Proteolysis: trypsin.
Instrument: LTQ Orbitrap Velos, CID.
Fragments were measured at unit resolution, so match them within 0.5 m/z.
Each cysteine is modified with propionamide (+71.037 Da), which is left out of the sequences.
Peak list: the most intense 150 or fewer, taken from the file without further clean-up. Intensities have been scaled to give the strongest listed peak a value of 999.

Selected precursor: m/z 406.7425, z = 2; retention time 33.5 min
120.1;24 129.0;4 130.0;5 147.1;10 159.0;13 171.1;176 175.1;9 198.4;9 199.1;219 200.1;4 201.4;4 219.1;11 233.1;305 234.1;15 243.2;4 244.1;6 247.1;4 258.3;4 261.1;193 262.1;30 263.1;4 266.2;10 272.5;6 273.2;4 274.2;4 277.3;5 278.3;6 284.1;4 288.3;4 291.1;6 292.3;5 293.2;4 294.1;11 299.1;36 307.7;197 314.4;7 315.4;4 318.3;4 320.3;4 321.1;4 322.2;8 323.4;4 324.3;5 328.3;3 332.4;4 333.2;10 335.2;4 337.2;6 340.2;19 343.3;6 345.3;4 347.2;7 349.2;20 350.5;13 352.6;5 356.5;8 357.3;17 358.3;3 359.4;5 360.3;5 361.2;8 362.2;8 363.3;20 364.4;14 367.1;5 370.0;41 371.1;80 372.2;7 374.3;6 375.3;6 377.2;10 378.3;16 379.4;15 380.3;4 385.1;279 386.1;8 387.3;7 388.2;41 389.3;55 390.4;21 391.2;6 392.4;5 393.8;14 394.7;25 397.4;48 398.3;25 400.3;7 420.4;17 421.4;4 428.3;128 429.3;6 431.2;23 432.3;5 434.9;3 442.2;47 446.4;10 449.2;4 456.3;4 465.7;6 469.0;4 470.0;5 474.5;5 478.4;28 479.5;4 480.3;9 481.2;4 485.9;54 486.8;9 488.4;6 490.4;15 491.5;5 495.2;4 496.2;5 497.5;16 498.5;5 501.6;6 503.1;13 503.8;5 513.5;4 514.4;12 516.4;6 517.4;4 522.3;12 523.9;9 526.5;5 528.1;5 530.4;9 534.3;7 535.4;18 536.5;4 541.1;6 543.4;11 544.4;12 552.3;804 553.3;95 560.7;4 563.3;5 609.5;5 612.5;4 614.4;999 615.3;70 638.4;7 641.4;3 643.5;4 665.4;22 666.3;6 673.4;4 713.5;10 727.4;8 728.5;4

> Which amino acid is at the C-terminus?
R, that is, arginine.

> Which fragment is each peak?
- 371.1: y3 +PVR
- 428.3: y4 +G
- 614.4: y5 +W
- 307.7: y5(2+)
- 199.1: b2 +VV
- 385.1: b3 +W
- 442.2: b4 +G
- 171.1: a2
- 372.2: y3 isotope
- 386.1: b3 isotope
- 429.3: y4 isotope
- 615.3: y5 isotope

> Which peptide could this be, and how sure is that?
VVWGPVR (prob. 95%)

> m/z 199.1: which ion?
mz=199.1; ion=b2; description=the first 2 residues (VV), charge 1+

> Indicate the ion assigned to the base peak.
The identity of the m/z 614.4 peak is y5: the last 5 residues (WGPVR), charge 1+.

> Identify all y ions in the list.
y3, y4 and y5.

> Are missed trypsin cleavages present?
Zero missed sites.